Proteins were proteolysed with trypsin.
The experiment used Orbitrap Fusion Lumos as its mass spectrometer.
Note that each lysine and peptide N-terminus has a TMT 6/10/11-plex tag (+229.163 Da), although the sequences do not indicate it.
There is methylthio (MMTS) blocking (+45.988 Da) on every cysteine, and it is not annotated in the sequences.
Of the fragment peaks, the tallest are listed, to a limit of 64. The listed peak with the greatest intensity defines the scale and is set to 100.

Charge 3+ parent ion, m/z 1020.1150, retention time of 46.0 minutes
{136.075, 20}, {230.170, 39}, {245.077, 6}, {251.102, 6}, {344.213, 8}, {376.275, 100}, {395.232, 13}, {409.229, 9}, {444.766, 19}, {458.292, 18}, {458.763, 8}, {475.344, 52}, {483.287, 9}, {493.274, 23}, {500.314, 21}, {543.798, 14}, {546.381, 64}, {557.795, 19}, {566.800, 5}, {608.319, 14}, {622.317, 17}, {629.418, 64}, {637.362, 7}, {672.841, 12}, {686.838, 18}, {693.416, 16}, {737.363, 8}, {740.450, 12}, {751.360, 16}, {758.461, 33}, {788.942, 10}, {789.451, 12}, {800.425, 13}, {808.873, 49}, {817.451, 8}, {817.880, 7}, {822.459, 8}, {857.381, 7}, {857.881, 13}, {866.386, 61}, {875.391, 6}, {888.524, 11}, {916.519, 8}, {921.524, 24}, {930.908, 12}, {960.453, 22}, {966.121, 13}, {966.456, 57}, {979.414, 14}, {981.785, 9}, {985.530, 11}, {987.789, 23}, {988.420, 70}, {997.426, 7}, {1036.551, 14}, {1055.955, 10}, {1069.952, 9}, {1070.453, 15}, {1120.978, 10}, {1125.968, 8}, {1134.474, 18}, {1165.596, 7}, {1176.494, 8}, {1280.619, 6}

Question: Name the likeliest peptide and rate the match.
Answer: NRPGYVS[Phospho]EEEEDDEDYEM[Oxidation]AVK
ID confidence: very high
Could also be: none in contention

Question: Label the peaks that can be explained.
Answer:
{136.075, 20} [imm(Y)], {230.170, 39} [tag ion], {245.077, 6} [internal-ED], {251.102, 6} [?], {344.213, 8} [b1], {376.275, 100} [y1], {395.232, 13} [?], {409.229, 9} [b5²⁺], {444.766, 19} [?], {458.292, 18} [?], {458.763, 8} [b6²⁺], {475.344, 52} [y2], {483.287, 9} [b2-NH3], {493.274, 23} [?], {500.314, 21} [b2], {543.798, 14} [?], {546.381, 64} [y3], {557.795, 19} [b8-H3PO4²⁺], {566.800, 5} [?], {608.319, 14} [?], {622.317, 17} [b9-H3PO4²⁺], {629.418, 64} [y4-CH4SO], {637.362, 7} [b4-NH3], {672.841, 12} [?], {686.838, 18} [b10-H3PO4²⁺], {693.416, 16} [y4], {737.363, 8} [?], {740.450, 12} [?], {751.360, 16} [b11-H3PO4²⁺], {758.461, 33} [y5-CH4SO], {788.942, 10} [?], {789.451, 12} [a5], {800.425, 13} [b5-NH3], {808.873, 49} [b12-H3PO4²⁺], {817.451, 8} [b5], {817.880, 7} [?], {822.459, 8} [y5], {857.381, 7} [?], {857.881, 13} [?], {866.386, 61} [b13-H3PO4²⁺], {875.391, 6} [?], {888.524, 11} [a6], {916.519, 8} [b6], {921.524, 24} [y6-CH4SO], {930.908, 12} [b14-H3PO4²⁺], {960.453, 22} [?], {966.121, 13} [?], {966.456, 57} [?], {979.414, 14} [y14-H2O²⁺], {981.785, 9} [?], {985.530, 11} [y6], {987.789, 23} [?], {988.420, 70} [y14²⁺], {997.426, 7} [?], {1036.551, 14} [y7-CH4SO], {1055.955, 10} [?], {1069.952, 9} [b16-H3PO4²⁺], {1070.453, 15} [b16-H3PO4²⁺ iso1], {1120.978, 10} [?], {1125.968, 8} [?], {1134.474, 18} [b17-H3PO4²⁺], {1165.596, 7} [y8-CH4SO], {1176.494, 8} [?], {1280.619, 6} [y9-CH4SO]

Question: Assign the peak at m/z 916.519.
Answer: Ion b6 is the peak at m/z 916.519: the first 6 residues (NRPGYV), charge 1+.

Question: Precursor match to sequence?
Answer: By calculation the m/z is 1020.1141, which means an error of +0.9 ppm.

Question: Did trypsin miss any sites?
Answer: No, none.

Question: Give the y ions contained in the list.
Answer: y1, y2, y3, y4, y5, y6 and y14.